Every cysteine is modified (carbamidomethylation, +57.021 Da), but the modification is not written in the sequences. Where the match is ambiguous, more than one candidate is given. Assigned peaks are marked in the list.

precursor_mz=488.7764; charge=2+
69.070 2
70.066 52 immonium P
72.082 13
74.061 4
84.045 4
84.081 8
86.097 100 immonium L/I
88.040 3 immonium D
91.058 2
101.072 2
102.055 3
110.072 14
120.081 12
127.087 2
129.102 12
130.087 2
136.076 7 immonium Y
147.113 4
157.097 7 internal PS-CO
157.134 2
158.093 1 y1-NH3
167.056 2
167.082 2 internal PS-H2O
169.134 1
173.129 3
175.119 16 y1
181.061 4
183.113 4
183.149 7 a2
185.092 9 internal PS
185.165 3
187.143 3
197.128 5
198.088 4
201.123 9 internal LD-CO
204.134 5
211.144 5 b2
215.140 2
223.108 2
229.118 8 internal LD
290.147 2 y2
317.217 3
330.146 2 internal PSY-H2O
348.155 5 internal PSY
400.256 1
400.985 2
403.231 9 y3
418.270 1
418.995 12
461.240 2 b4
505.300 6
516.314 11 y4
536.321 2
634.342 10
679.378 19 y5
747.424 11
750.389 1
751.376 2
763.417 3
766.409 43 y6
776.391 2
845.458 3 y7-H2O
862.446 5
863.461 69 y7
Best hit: IPSYILDR
Match probability: 99%
Modified residues: none
Theoretical neutral mass: 975.5389 Da
Matched intensity: 68%
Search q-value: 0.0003
Protein: Uncharacterized protein (HWQ14_02115, A0A7H8U9J0)
Order taken from the database: none

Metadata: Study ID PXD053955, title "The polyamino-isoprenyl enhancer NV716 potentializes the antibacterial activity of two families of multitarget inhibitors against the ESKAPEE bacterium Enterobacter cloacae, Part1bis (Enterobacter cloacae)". The material is from Enterobacter cloacae. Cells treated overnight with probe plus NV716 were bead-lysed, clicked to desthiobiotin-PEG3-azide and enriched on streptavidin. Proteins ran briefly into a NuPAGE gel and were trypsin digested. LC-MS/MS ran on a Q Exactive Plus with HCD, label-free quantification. Cleaved with trypsin. Instrument for these spectra: Q Exactive Plus. Note that fragments of known charge are reported as if singly charged.